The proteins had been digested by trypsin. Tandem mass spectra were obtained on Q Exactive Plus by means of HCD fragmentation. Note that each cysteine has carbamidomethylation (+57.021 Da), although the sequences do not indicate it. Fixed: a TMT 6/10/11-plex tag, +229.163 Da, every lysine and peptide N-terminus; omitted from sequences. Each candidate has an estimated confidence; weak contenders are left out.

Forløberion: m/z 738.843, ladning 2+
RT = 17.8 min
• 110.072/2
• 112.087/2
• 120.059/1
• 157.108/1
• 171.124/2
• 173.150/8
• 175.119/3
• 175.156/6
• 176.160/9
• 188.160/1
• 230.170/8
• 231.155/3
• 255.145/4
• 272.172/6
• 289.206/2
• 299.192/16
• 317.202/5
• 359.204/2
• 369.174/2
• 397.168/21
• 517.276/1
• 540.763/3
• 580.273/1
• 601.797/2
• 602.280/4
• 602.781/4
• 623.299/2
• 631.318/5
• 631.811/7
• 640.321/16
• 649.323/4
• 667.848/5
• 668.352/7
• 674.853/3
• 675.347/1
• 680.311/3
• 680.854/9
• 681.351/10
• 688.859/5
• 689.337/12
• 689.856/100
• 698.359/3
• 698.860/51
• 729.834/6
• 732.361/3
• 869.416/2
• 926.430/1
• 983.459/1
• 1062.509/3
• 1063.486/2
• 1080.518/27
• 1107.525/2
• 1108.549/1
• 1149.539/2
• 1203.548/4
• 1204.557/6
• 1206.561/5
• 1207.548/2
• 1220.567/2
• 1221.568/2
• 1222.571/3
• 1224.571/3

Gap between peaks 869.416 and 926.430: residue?
The two peaks differ by 57.014; this matches glycine (G), residue mass 57.021.

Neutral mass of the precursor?
Neutral mass = 2 × (m/z − 1.00728) = 1475.671 Da.

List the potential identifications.
1. S(+79.97)PGGHTNSASPR [0.99]

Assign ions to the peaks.
110.072: immonium H, 112.087: immonium R-NH3, 157.108: y1-H2O, 175.119: y1, 230.170: intact tag, 255.145: y2-NH3, 272.172: y2, 359.204: y3, 369.174: a1, 397.168: b1, 517.276: y5, 540.763: y11++, 631.318: y6, 689.856: p-H3PO4++, 729.834: p-H2O++, 732.361: y7, 869.416: y8, 926.430: y9, 983.459: y10, 1062.509: y11-H2O, 1063.486: y11-NH3, 1080.518: y11, 1107.525: b10-H3PO4

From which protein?
Tensin-2 (Tns2, Q8CGB6), residues 991 to 1002.

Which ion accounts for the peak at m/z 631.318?
The peak at m/z 631.318 is the ion y6, which here means the last 6 residues (NSASPR), charge 1+.

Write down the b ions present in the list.
b1.

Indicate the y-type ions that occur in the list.
y1, y2, y3, y5, y6, y7, y8, y9, y10 and y11.